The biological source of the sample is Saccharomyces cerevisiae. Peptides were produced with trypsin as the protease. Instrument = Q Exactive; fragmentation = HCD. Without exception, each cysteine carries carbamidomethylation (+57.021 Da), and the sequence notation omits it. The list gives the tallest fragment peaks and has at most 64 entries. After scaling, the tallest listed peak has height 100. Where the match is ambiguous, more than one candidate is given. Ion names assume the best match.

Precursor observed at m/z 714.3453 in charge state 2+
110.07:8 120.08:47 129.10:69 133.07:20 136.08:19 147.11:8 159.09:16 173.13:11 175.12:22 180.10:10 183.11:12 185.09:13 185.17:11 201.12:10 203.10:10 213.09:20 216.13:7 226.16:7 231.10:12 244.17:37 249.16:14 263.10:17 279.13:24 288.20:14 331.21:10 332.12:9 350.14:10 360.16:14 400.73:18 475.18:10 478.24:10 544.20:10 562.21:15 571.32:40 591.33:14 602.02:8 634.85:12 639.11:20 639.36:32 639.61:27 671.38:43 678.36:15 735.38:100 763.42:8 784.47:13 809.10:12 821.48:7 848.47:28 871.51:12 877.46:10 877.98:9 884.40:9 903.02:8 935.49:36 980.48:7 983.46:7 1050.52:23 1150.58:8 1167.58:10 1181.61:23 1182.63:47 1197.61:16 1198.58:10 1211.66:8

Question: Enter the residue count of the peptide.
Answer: Residues: 13.

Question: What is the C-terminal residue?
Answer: Arginine, written R.

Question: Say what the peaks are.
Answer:
immonium F 120.08
y1+ 175.12
a2+ 203.10
b2-H2O+ 213.09
b2+ 231.10
y3+ 331.21
int. FDS-H2O 332.12
int. FDS 350.14
b3-H2O+ 360.16
b4-H2O+ 475.18
y4+ 478.24
b5-H2O+ 562.21
y5+ 591.33
y7-CH4SO+ 671.38
y6+ 678.36
y7+ 735.38
y8-CH4SO+ 784.47
y8+ 848.47
y9+ 935.49
y10+ 1050.52
y11+ 1197.61

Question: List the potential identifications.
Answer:
#1 ETFDSLGSLM[Oxidation]GVR [99%]

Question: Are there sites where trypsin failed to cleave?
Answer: No site was missed.

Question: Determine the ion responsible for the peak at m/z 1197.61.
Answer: At m/z 1197.61 the ion is y11+, which denotes the last 11 residues (FDSLGSLMGVR), charge 1+.

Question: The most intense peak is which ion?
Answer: m/z 735.38 is labelled y7+, which refers to the last 7 residues (GSLMGVR), charge 1+.